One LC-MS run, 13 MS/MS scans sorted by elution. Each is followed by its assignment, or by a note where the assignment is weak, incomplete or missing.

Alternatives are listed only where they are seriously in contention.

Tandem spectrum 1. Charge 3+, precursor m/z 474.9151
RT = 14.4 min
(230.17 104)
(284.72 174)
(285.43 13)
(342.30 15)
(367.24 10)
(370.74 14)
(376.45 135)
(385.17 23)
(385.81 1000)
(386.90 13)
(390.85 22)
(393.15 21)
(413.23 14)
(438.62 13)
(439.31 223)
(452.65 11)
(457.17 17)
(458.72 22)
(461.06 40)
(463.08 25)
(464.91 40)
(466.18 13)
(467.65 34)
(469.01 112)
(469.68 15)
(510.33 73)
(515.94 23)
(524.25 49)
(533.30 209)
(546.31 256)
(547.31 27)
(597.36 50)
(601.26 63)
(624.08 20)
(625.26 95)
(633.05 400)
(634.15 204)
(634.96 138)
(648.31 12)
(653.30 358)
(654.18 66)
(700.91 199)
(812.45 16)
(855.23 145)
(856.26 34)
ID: [+229.1629]-YMESDGIK[+229.1629] and a sodium ion in place of a proton (+21.982 Da), position not fixed by the fragments
Est. probability: 90%
Labelled peaks: y5^2+ (385.81), b3 (653.30), y3 (546.31), b5^2+ (439.31), y1 (376.45), p-H2O^3+ (469.01), a3 (625.26), b3 isotope (654.18), b6^2+ (467.65), y3 isotope (547.31), b6-H2O^2+ (458.72), b1 (393.15)

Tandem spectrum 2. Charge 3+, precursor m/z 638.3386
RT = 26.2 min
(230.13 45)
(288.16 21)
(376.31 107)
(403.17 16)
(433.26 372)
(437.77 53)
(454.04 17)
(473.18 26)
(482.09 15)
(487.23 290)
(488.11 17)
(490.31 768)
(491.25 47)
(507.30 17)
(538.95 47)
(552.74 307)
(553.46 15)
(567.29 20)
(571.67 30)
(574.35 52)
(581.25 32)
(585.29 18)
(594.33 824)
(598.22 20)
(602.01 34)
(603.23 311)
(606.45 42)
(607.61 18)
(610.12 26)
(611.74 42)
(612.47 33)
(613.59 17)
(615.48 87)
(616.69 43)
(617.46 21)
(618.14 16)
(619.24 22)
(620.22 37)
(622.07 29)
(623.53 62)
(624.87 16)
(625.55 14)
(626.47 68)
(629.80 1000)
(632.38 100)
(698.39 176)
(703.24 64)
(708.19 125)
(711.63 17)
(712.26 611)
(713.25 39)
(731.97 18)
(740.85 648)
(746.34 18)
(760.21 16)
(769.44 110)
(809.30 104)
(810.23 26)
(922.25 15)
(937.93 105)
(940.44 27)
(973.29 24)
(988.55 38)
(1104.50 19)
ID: [+229.1629]-SHYEQVMTAFGGK[+229.1629]
Est. probability: 99%
Labelled peaks: b9-H2O^2+ (629.80), b8-H2O^2+ (594.33), y3 (490.31), b11^2+ (740.85), b10^2+ (712.26), y2 (433.26), b8^2+ (603.23), b7^2+ (552.74), b6^2+ (487.23), y5 (708.19), b12^2+ (769.44), y1 (376.31), y6 (809.30), p-H2O^3+ (632.38), b5^2+ (437.77), y3 isotope (491.25), y7 (940.44), y3-NH3 (473.18), y6 isotope (810.23), b6 (973.29), b7 (1104.50)

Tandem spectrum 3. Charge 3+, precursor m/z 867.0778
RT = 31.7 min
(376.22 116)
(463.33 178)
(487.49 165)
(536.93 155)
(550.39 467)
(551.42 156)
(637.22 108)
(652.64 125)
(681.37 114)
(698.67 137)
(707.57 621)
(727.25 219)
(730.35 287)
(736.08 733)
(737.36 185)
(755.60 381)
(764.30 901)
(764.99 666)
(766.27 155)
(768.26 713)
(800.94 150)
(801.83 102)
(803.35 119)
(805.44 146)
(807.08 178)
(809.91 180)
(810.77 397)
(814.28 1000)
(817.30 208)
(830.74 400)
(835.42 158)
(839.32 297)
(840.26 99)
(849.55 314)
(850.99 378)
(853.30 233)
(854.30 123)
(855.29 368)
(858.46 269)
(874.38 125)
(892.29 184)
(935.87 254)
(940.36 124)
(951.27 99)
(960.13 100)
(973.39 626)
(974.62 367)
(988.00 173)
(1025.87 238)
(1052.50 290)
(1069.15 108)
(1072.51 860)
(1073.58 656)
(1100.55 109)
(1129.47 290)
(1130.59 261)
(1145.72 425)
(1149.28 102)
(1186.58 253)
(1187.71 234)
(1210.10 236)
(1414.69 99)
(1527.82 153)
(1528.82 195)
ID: [+229.1629]-DQAWSGVVGGPTDC[+57.0215]SN[+0.9840]GMSSK[+229.1629]
Est. probability: 95%
Labelled peaks: y14^2+ (814.28), y13^2+ (764.30), b8 (1072.51), y12^2+ (736.08), b8 isotope (1073.58), b7 (973.39), y11^2+ (707.57), y3 (550.39), b14^2+ (830.74), b9 (1129.47), b4 (730.35), b9 isotope (1130.59), y17^2+ (935.87), b10 (1186.58), b18^2+ (1025.87), b10 isotope (1187.71), y6 (853.30), b5 (817.30), y16^2+ (892.29), y2 (463.33), y6-H2O (835.42), y3 isotope (551.42), y13 (1527.82), b6 (874.38), y7 (940.36), y6 isotope (854.30), y1 (376.22), y4 (681.37), y8 (1100.55), b19^2+ (1069.15), b17^2+ (960.13)

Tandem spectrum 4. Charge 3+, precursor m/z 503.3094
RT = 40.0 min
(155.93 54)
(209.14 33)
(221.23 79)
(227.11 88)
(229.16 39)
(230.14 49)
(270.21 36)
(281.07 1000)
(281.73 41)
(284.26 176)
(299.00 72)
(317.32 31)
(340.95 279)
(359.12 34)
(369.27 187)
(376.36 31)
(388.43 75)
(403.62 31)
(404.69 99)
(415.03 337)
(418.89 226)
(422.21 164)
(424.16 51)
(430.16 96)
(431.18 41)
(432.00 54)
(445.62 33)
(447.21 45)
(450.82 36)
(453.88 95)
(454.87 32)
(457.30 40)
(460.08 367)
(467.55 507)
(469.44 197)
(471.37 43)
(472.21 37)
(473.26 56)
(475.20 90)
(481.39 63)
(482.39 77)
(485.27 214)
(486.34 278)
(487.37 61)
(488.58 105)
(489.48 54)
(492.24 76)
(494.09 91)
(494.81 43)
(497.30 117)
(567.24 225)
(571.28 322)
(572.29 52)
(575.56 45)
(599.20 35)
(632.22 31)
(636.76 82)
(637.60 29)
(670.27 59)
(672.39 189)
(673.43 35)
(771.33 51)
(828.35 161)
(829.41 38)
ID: [+229.1629]-SLHLGVTPSVLR
Est. probability: 99%
Labelled peaks: y8^2+ (415.03), y5 (571.28), b4^2+ (340.95), b6^2+ (418.89), b3 (567.24), b7^2+ (469.44), y6 (672.39), b5^2+ or y3-H2O (369.27), b3^2+ (284.26), y8 (828.35), p-H2O^3+ (497.30), b2 (430.16), y5 isotope (572.29), y7 (771.33), y9^2+ (471.37), y8 isotope (829.41), y6 isotope (673.43)

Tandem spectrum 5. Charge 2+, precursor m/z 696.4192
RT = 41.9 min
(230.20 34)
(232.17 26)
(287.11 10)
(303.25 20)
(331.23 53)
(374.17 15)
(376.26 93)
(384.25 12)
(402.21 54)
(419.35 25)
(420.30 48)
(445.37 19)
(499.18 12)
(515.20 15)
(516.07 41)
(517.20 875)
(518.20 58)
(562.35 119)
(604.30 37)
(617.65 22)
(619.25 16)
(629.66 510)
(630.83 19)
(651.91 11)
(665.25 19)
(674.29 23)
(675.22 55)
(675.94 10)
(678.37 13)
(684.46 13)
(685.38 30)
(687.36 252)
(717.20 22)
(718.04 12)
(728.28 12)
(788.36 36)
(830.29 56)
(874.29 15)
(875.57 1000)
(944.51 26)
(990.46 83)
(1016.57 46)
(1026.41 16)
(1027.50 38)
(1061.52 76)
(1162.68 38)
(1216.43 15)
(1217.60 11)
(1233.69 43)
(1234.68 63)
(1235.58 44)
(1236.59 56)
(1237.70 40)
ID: [+229.1629]-TAN[+0.9840]SLLWK[+229.1629]
Est. probability: 99%
Labelled peaks: y5 (875.57), b3 (517.20), p-H2O^2+ (687.36), y2 (562.35), y1 (376.26), y6 (990.46), y7 (1061.52), b3 isotope (518.20), b6 (830.29), y3 (675.22), b2 (402.21), b1 (331.23), b7 (1016.57), b4 (604.30), y4 (788.36), b5 (717.20), a1 (303.25), b5 isotope (718.04)

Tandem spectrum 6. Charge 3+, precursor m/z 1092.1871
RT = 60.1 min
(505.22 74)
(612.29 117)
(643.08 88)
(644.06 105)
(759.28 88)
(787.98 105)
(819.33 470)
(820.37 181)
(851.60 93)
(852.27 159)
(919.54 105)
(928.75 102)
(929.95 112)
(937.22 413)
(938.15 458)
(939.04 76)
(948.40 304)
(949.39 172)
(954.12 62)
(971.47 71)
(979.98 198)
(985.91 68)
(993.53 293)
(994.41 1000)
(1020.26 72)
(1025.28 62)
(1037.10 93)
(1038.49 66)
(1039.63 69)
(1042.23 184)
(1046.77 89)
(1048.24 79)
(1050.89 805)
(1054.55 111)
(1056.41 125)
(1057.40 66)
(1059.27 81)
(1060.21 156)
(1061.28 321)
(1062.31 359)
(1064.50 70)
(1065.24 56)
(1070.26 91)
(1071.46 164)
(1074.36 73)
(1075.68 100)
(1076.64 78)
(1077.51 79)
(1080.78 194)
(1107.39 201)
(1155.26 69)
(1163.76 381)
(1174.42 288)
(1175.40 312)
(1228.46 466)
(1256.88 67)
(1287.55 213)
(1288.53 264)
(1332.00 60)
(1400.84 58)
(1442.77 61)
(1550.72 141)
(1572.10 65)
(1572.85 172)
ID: [+229.1629]-SPVVFC[+57.0215]HNDC[+57.0215]Q[+0.9840]EGNILLLEGQENSER
Est. probability: 40%
Other candidates: [+229.1629]-SPVVFC[+57.0215]HN[+0.9840]DC[+57.0215]QEGNILLLEGQENSER, 30%; [+229.1629]-SPVVFC[+57.0215]HNDC[+57.0215]QEGN[+0.9840]ILLLEGQENSER, 25%
Positional isomers that this scan does not fully resolve.
Labelled peaks (top candidate): b15^2+ (994.41), b16^2+ (1050.89), y7 (819.33), b19^2+ (1228.46), b14^2+ (938.15), b18^2+ (1163.76), y9 (1061.28), y8 (948.40), y10 (1174.42), y11 (1287.55), b17^2+ (1107.39), b16-H2O^2+ or b16-NH3^2+ (1042.23), y7 isotope (820.37), y8 isotope (949.39), b12^2+ (852.27), b25^2+ (1550.72), b7 (1056.41), b4 (612.29), b11^2+ (787.98), b6 (919.54), b14-H2O^2+ (928.75), b5 (759.28), b9^2+ (643.08), y4 (505.22), b20^2+ (1256.88), b7 isotope (1057.40), b7-H2O (1038.49), b23^2+ (1442.77), y22^2+ (1332.00), y12 (1400.84)

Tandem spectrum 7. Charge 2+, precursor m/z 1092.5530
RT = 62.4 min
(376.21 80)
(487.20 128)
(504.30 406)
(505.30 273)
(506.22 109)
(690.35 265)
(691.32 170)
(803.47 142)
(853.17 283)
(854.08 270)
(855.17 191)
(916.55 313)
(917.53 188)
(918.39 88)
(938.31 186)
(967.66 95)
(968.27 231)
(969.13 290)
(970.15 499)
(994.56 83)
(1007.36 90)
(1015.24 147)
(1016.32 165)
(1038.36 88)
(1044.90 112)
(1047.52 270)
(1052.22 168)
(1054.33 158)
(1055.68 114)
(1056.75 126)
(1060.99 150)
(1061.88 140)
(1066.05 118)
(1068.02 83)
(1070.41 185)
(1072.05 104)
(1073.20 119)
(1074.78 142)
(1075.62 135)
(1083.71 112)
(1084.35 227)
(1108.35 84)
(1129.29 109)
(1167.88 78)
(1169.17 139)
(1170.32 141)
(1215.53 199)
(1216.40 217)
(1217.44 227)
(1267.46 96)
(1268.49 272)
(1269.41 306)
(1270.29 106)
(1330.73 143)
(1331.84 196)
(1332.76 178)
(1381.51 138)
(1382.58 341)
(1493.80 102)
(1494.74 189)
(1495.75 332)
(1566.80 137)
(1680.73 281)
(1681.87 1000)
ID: [+229.1629]-GC[+57.0215]MC[+57.0215]DDSLVLIADQK[+229.1629] as its M+1 isotope
Est. probability: 99%
Labelled peaks: y2 (504.30), y6 (916.55), b5 (853.17), y4 (690.35), b6 (968.27), y6 isotope (917.53), y10 (1330.73), y5 (803.47), b9 (1267.46), y1 (376.21)

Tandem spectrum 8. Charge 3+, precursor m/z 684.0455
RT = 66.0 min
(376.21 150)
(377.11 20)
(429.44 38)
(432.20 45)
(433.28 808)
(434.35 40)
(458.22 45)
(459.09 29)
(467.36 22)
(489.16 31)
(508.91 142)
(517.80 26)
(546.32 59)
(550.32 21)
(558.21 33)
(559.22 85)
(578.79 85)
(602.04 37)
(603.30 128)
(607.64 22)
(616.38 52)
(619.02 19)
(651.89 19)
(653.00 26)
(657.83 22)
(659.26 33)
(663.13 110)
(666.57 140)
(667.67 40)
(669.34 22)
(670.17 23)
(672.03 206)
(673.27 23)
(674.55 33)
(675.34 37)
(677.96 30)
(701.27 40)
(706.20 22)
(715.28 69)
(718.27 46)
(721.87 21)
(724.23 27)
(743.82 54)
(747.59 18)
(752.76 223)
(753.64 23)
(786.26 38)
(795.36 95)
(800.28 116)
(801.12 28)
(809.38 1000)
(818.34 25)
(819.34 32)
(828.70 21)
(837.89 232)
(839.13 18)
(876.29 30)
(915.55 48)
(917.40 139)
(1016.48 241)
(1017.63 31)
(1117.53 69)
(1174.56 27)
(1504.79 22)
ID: [+229.1629]-LGEW[+31.9898]AVVTGGTDGIGK[+229.1629]
Est. probability: 65%
Labelled peaks: b14^2+ (809.38), y2 (433.28), b7 (1016.48), b15^2+ (837.89), b13^2+ (752.76), y1 (376.21), y9-H2O^2+ or b7^2+ (508.91), b11^2+ (666.57), b6 (917.40), y4 (603.30), b5-H2O or b14-H2O^2+ (800.28), b8^2+ (559.22), b9-H2O^2+ (578.79), b12-H2O^2+ (715.28), b8 (1117.53), y3 (546.32), b13-H2O^2+ (743.82), b10^2+ (616.38), y5 (718.27), y8-H2O^2+ (458.22), y2 isotope (434.35), y6 (819.34), b7 isotope (1017.63), y7 (876.29), b9 (1174.56), b12^2+ (724.23), y9^2+ (517.80), b5 (818.34), b11-H2O^2+ (657.83), y8^2+ (467.36), b8-H2O^2+ (550.32), y1 isotope (377.11)

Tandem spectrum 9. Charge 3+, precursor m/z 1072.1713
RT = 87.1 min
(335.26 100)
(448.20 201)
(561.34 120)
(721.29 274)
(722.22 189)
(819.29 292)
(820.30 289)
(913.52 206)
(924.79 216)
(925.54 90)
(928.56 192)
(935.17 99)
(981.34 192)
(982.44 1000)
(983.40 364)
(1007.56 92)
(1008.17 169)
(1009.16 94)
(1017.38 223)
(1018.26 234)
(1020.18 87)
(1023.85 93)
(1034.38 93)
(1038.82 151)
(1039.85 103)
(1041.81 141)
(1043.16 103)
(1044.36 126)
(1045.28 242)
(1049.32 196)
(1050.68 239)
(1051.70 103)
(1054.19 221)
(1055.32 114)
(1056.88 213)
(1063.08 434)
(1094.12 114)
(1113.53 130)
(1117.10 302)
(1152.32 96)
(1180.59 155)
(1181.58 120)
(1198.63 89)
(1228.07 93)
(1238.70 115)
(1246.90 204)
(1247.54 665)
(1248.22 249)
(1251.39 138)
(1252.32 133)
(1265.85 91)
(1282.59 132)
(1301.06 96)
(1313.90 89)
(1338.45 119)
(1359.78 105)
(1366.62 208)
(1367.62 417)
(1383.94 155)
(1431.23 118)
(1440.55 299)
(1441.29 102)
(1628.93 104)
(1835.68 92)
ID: [+229.1629]-NM[+15.9949]NTLYPDATPEELQAMDN[+0.9840]VC[+57.0215]IIC[+57.0215]R
Est. probability: 45%
Other candidates: [+229.1629]-NM[+15.9949]NTLYPDATPEELQAMDNVC[+57.0215]IIC[+57.0215]R as its M+1 isotope, 35%
Deamidation and a 13C precursor both add about 1 Da.
Labelled peaks (top candidate): b6 (982.44), b20^2+ (1247.54), b6 isotope (983.40), y19^2+ (1117.10), b23^2+ (1440.55), b5 (819.29), y5 (721.29), b16^2+ (1017.38), y15^2+ (924.79), b10 (1366.62), y3 (448.20), b22^2+ (1383.94), y4 (561.34), b20-H2O^2+ (1238.70), y20^2+ (1198.63)

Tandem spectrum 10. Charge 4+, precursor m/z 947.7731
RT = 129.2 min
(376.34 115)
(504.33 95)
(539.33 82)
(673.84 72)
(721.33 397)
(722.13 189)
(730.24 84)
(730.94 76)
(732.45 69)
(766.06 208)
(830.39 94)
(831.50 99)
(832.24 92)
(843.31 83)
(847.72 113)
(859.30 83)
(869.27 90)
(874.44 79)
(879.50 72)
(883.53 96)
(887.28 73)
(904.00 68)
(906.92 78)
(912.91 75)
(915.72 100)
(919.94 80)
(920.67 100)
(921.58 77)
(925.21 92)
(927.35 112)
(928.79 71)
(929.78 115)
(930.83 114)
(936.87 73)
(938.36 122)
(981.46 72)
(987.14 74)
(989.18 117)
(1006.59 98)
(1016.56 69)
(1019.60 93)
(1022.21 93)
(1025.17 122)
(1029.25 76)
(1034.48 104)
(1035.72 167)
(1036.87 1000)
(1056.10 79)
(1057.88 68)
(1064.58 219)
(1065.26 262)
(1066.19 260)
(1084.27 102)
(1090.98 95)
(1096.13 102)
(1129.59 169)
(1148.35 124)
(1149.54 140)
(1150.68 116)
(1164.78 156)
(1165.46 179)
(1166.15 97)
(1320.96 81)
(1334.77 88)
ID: [+229.1629]-PVLPALTINPTIAEGPSPTSEGASEANLVDLQK[+229.1629]
Est. probability: 90%
Labelled peaks: y18^2+ (1036.87), b12-H2O^2+ (721.33), y19^2+ (1065.26), y21^2+ (1165.46), y8 or y20^2+ (1129.59), y1 (376.34), b8 (1034.48), y5 (831.50), a8 (1006.59), y2 (504.33), b3 (539.33), y24^2+ or b25-H2O^2+ (1320.96), y19-H2O^2+ (1056.10), y4 (732.45), b8-H2O (1016.56)

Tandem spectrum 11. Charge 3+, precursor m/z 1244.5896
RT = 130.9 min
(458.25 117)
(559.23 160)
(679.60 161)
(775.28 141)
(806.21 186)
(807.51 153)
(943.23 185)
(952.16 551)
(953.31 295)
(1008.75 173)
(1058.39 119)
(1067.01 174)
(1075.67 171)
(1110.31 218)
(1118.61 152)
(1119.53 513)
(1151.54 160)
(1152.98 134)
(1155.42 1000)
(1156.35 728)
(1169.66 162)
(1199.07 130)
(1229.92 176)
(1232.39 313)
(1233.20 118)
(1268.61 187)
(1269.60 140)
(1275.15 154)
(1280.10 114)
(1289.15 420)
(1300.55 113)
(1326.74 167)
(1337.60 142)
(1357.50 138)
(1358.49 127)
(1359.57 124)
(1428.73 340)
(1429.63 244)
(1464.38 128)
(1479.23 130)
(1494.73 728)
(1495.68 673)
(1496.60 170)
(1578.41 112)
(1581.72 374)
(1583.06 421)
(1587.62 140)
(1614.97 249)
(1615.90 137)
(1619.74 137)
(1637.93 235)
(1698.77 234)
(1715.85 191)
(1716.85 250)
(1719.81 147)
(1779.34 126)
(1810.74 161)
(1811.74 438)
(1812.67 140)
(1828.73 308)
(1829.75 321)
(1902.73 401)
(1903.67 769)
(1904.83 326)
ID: [+229.1629]-DFN[+0.9840]SIFSEMGAWTLPSHSPELPGPESETPGER
Est. probability: 25%
Labelled peaks: y11 (1155.42), y11 isotope (1156.35), y14 (1494.73), y14 isotope (1495.68), y18^2+ (952.16), b18^2+ (1119.53), b14-H2O (1811.74), b21^2+ (1289.15), y18 (1902.73), y15 (1581.72), b20^2+ (1232.39), b13 (1716.85), b28^2+ (1637.93), b13-H2O (1698.77), y12 (1268.61), b17-H2O^2+ (1067.01), y19^2+ (1008.75), y5 (559.23), b5 (807.51), y7 (775.28), b14-H2O isotope (1812.67), y12 isotope (1269.60), b27^2+ or a12 (1587.62), b25^2+ (1479.23), b31^2+ (1779.34), y10 (1058.39), y4 (458.25), b21-H2O^2+ (1280.10), b27-H2O^2+ (1578.41)

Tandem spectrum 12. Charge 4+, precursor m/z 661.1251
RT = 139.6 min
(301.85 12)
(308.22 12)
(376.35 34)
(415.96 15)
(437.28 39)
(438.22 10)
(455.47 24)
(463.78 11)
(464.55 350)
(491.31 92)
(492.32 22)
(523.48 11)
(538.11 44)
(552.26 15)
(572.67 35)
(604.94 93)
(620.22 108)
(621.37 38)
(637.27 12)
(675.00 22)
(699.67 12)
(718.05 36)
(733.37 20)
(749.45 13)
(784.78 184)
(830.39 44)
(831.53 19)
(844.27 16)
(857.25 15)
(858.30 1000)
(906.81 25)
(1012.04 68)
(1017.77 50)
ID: [+229.1629]-PLFFDLALNHVAFPPLEDK[+229.1629]
Est. probability: 90%
Labelled peaks: b13^2+ (858.30), y6^2+ (464.55), b12^2+ (784.78), y3 (620.22), y2 (491.31), b16^2+ (1012.04), y5 (830.39), y3 isotope (621.37), y1 (376.35), b14^2+ (906.81), y2 isotope (492.32), y4 (733.37), y5 isotope (831.53)

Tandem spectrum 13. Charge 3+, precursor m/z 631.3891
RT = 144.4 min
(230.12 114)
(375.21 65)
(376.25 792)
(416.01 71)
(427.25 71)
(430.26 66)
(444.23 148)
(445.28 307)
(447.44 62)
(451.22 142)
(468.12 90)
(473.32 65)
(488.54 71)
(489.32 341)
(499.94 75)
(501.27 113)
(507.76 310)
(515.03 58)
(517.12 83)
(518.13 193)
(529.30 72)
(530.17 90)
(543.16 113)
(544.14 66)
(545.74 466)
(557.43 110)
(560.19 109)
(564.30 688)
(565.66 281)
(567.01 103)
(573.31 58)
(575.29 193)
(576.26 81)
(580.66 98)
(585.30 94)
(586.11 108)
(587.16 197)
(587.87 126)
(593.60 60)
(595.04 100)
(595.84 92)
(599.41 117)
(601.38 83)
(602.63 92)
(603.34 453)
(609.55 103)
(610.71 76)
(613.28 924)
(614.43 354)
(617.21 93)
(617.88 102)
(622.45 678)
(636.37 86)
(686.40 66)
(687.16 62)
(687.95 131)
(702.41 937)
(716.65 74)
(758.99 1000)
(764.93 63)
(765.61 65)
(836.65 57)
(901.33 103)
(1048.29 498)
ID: [+229.1629]-TLGSLEALLEFLK[+229.1629]
Est. probability: 90%
Labelled peaks: b12^2+ (758.99), b11^2+ (702.41), y1 (376.25), b9^2+ (564.30), y2 (489.32), b8^2+ (507.76), b2 (444.23), b7^2+ (451.22), b3 (501.27), b7 (901.33), y3 (636.37), a3 (473.32)

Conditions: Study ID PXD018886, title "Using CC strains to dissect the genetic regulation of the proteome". Organism(s): Mus musculus. Liver proteomes from male and female mice of 58 Collaborative Cross inbred strains were profiled to study genetic and sex regulation of protein abundance and map protein QTLs. Samples were multiplexed in twelve TMT11plex sets with a pooled reference channel, each fractionated before LC-MS/MS. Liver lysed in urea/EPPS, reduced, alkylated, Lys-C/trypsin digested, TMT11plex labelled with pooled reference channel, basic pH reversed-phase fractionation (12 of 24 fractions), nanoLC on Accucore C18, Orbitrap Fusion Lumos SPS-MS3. Experimental condition: material: liver; strain: Collaborative Cross inbred strains (mixed); mixed: 10 Collaborative Cross mice of both sexes plus pooled reference channel. Proteolysis: trypsin. MS/MS on Orbitrap Fusion Lumos, fragmentation by CID. MS2 resolution: low (0.5 m/z tolerance).